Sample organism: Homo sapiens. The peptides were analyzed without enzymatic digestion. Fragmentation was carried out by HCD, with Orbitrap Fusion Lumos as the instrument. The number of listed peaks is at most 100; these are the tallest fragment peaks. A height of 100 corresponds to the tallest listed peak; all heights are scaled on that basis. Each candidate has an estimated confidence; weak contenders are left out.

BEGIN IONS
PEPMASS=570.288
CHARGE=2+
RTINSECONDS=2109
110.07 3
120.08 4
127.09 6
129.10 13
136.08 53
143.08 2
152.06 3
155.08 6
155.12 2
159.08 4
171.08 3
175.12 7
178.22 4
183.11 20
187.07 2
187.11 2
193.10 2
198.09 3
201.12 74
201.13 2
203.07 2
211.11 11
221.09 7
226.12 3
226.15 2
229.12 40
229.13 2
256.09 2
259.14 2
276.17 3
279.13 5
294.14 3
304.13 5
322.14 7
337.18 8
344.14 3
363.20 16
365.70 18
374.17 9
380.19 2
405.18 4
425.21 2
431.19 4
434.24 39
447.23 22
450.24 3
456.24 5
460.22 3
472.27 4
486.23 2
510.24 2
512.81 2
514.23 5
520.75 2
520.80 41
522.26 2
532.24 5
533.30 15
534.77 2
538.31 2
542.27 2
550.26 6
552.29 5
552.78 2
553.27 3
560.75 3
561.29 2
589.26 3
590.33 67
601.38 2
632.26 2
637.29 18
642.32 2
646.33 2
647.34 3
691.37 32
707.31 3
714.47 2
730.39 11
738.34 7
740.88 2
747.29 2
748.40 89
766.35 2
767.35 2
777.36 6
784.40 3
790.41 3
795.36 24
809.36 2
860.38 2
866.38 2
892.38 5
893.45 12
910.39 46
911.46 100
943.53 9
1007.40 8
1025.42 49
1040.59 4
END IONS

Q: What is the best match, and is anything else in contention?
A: EVYGTGVASTR
Conf.: 0.99

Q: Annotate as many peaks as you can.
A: 136.08 is Y immonium | 159.08 is internal GT | 175.12 is y1 | 193.10 is internal YG-CO | 201.12 is a2 | 211.11 is b2-H2O | 221.09 is internal YG | 229.12 is b2 | 259.14 is y2-NH3 | 276.17 is y2 | 304.13 is internal YGT-H2O | 322.14 is internal YGT | 337.18 is y7-H2O++ | 363.20 is y3 | 365.70 is y8-H2O++ | 374.17 is b3-H2O | 431.19 is b4-H2O | 434.24 is y4 | 447.23 is y9-H2O++ | 456.24 is y9++ | 532.24 is b5-H2O | 533.30 is y5 | 561.29 is p-H2O++ | 589.26 is b6-H2O | 590.33 is y6 | 691.37 is y7 | 730.39 is y8-H2O | 748.40 is y8 | 893.45 is y9-H2O | 911.46 is y9
Another precursor seems to contribute: IDDGTSDRPY/2 at m/z 569.75, with 279.13 is y2 | 344.14 is b3 | 550.26 is y4 | 637.29 is y5 | 738.34 is y6 | 795.36 is y7 | 860.38 is b8 | 910.39 is y8 | 1025.42 is y9